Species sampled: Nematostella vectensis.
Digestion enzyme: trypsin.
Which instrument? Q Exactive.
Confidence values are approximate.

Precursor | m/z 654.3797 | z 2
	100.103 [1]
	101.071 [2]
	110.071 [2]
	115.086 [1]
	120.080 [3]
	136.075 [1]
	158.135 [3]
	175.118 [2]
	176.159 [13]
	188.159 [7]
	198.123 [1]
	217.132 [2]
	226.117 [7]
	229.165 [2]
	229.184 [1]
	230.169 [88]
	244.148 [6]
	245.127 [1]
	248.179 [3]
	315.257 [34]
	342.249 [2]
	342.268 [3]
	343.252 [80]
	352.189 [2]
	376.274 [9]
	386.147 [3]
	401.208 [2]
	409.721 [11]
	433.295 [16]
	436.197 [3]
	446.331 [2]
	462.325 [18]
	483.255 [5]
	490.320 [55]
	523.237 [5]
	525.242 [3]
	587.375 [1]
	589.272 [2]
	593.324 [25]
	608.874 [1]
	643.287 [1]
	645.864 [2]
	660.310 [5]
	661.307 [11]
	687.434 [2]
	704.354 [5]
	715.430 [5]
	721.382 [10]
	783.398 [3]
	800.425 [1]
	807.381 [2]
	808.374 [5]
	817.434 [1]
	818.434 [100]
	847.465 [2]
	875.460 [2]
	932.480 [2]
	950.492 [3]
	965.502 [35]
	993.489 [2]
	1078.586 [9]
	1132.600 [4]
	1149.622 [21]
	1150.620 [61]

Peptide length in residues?
7 amino acid residues.

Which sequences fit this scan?
[TMT6plex]-LFPQC[Carbamidomethyl]GK[TMT6plex] 0.99

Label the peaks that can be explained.
101.071 = imm. Q, 120.080 = imm. F, 198.123 = internal PQ-CO, 217.132 = internal FP-CO, 226.117 = internal PQ, 230.169 = tag ion, 245.127 = internal FP, 315.257 = a1+, 343.252 = b1+, 376.274 = y1+, 386.147 = internal PQC[Carbamidomethyl], 401.208 = y5-NH3++, 409.721 = y5++, 433.295 = y2+, 462.325 = a2+, 483.255 = y6++, 490.320 = b2+, 587.375 = b3+, 593.324 = y3+, 645.864 = parent-NH3++, 687.434 = a4+, 704.354 = y4-NH3+, 715.430 = b4+, 721.382 = y4+, 818.434 = y5+, 847.465 = a5+, 875.460 = b5+, 932.480 = b6+, 965.502 = y6+

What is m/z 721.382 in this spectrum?
Peak at m/z 721.382, assigned y4+: the last 4 residues (QCGK), charge 1+.

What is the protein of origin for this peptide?
V-type proton ATPase subunit (NEMVEDRAFT_v1g128006, A7SQT8), residues 240 to 246.